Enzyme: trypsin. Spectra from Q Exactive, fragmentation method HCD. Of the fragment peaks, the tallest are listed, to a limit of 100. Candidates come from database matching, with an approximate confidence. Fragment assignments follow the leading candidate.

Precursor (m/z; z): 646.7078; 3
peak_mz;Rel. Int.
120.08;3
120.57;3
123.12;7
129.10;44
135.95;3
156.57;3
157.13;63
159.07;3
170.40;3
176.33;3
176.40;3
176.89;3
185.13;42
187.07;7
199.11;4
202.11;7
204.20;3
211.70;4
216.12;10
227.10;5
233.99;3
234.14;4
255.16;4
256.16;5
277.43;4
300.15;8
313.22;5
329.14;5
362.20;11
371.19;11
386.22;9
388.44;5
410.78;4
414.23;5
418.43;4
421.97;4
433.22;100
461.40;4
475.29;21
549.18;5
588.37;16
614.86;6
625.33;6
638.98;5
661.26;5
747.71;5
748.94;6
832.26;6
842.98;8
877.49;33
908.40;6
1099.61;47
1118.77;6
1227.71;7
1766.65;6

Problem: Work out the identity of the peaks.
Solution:
157.13: a2
1099.61: y10
129.10: y1-H2O
185.13: b2
877.49: y17^2
475.29: y5
588.37: y6
371.19: b4
362.20: y4
300.15: internal LAD
1227.71: y11
187.07: internal AD
748.94: y14^2
625.33: internal PEWVI
227.10: internal PE
256.16: b3
199.11: internal PE-CO
234.14: y2
159.07: internal AD-CO

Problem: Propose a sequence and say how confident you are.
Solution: {"ALADALGVKPEWVILAGSK": "very high, 99%"}